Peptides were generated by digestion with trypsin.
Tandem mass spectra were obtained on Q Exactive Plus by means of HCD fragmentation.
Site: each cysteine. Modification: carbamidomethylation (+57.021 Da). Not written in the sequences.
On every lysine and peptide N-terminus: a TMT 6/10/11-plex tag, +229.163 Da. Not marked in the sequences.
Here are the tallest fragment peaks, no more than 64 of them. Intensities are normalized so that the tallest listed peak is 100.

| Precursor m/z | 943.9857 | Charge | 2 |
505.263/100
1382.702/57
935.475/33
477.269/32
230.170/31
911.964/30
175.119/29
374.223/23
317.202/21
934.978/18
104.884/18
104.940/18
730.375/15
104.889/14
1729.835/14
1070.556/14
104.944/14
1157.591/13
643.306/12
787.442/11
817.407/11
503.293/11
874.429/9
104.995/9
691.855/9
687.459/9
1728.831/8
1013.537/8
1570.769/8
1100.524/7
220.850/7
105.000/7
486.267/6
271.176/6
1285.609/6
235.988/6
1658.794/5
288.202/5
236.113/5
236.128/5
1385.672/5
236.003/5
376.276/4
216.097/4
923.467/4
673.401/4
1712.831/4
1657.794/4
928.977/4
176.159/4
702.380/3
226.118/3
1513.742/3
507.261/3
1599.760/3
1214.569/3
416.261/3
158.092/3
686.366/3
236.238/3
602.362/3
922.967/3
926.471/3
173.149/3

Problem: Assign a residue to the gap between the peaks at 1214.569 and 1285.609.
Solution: The gap amounts to 71.040; the matching residue is alanine (A) at residue mass 71.037.

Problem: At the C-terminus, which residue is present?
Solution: R (arginine).

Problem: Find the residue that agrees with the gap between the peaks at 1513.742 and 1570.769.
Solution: A difference of 57.027 is observed; it matches glycine (G), residue mass 57.021.

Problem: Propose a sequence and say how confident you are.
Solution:
- SGMPQSGPENAVSQLR (prob. 0.99)

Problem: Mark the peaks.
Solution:
y1 175.119
y2 288.202
y3 416.261
y4 503.293
y5 602.362
y6 673.401
y7 787.442
y9 1013.537
y10 1070.556
y11 1157.591
y13 1382.702
y13^2 691.855
y14 1513.742
y15 1570.769
b1 317.202
b2 374.223
b3 505.263
b5 730.375
b6 817.407
b7 874.429
b9 1100.524
b10 1214.569
b11 1285.609
b14 1599.760
y1-17 158.092
y2-17 271.176
y4-17 486.267
a3 477.269
a5 702.380
prec-18^2 934.978
prec-17^2 935.475
internal QS 216.097
internal PQ 226.118
tag ion 230.170

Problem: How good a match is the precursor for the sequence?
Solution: Expected m/z 943.9832; deviation +2.6 ppm.

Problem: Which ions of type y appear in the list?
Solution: y1, y2, y3, y4, y5, y6, y7, y9, y10, y11, y13, y14 and y15.

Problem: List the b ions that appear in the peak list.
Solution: b1, b2, b3, b5, b6, b7, b9, b10, b11 and b14.